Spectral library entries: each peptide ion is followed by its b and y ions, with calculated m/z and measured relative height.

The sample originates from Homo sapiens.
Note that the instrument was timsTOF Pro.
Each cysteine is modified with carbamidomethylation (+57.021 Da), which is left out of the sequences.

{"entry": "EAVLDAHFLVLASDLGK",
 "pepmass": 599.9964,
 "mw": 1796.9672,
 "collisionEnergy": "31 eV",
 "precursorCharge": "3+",
 "masses": [201.087, 300.155, 317.218, 432.245, 519.277, 590.314, 599.304, 600.343, 635.861, 693.375, 703.398, 749.917, 799.451, 802.467, 915.551, 996.515, 1062.619, 1095.583],
 "heights": [66, 64, 100, 83, 69, 69, 67, 48, 41, 74, 75, 44, 41, 25, 100, 14, 44, 48],
 "annotation": ["b2", "b3", "y3", "y4", "y5", "y6", "b6", "y11^2", "y12^2", "y13^2", "y7", "y14^2", "y15^2", "y8", "y9", "b9", "y10", "b10"]}

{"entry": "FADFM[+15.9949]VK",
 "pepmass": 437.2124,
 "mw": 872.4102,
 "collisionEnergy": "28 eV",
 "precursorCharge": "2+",
 "masses": [219.113, 246.181, 334.140, 393.217, 481.208, 540.285, 655.312, 726.349],
 "heights": [14, 26, 48, 5, 3, 46, 100, 71],
 "annotation": ["b2", "y2", "b3", "y3", "b4", "y4", "y5", "y6"]}

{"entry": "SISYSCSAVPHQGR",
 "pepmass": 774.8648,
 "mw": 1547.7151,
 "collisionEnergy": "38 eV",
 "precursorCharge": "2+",
 "masses": [232.140, 288.155, 360.199, 451.219, 497.258, 538.251, 594.311, 693.379, 698.281, 764.416, 785.313, 851.448, 856.351, 955.419, 1011.479, 1098.511, 1189.531, 1261.574, 1317.589, 1348.606],
 "heights": [12, 22, 10, 10, 7, 7, 100, 36, 7, 9, 11, 10, 11, 4, 4, 8, 6, 3, 10, 6],
 "annotation": ["y2", "b3", "y3", "b4", "y4", "b5", "y5", "y6", "b6", "y7", "b7", "y8", "b8", "b9", "y9", "y10", "b11", "y11", "b12", "y12"]}

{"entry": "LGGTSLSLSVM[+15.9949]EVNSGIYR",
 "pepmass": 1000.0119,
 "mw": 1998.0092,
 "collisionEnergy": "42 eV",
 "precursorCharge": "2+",
 "masses": [529.298, 616.330, 709.363, 729.414, 816.446, 1084.509],
 "heights": [25, 23, 44, 71, 56, 100],
 "annotation": ["b6", "b7", "y6", "b8", "b9", "y9"]}

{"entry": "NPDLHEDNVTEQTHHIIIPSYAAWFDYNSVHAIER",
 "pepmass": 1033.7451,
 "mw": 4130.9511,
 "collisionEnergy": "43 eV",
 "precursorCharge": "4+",
 "masses": [212.103, 304.162, 313.174, 327.130, 406.225, 417.246, 440.214, 463.246, 488.283, 544.778, 577.273, 602.291, 625.342, 675.826, 706.315, 724.410, 768.865, 804.384, 811.442, 815.858, 821.342, 925.485, 935.385, 940.930, 997.472, 1013.476, 1034.454, 1054.014, 1070.018, 1088.548, 1102.540, 1126.560, 1146.056, 1183.102, 1203.575, 1227.588, 1263.106, 1298.625, 1350.644, 1391.665, 1392.603, 1434.714],
 "heights": [69, 50, 9, 44, 82, 62, 47, 55, 56, 11, 48, 88, 93, 85, 37, 36, 86, 41, 9, 18, 29, 9, 38, 59, 52, 62, 51, 100, 45, 29, 60, 41, 50, 39, 33, 28, 22, 40, 26, 55, 32, 31],
 "annotation": ["b2", "y2", "y5^2", "b3", "y7^2", "y3", "b4", "y8^2", "y4", "y9^2", "b5", "y10^2", "y5", "y11^2", "b6", "y6", "y12^2", "y13^2", "y7", "b14^2", "b7", "y8", "b8", "b16^2", "b17^2", "y17^2", "b9", "b18^2", "y18^2", "y9", "b19^2", "y19^2", "b20^2", "y20^2", "y10", "b21^2", "b22^2", "b23^2", "y11", "b24^2", "b12", "y24^2"]}

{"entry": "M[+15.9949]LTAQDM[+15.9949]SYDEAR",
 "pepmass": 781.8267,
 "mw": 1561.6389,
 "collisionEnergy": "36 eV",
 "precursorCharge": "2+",
 "masses": [246.156, 261.127, 362.174, 375.199, 433.212, 490.226, 561.270, 653.289, 676.297, 740.321, 823.332, 887.356, 910.365, 1002.383, 1130.442, 1201.479, 1302.527, 1415.611],
 "heights": [23, 52, 100, 22, 4, 51, 29, 39, 10, 55, 11, 26, 17, 73, 12, 44, 17, 24],
 "annotation": ["y2", "b2", "b3", "y3", "b4", "y4", "b5", "y5", "b6", "y6", "b7", "y7", "b8", "y8", "y9", "y10", "y11", "y12"]}

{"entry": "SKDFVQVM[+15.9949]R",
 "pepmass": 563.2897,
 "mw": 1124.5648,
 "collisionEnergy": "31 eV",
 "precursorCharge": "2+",
 "masses": [216.134, 322.154, 331.161, 421.223, 478.230, 549.281, 577.298, 648.350, 705.357, 795.418, 804.425, 910.445, 1038.540],
 "heights": [27, 18, 73, 46, 23, 100, 28, 61, 17, 49, 4, 84, 34],
 "annotation": ["b2", "y2", "b3", "y3", "b4", "y4", "b5", "y5", "b6", "y6", "b7", "y7", "y8"]}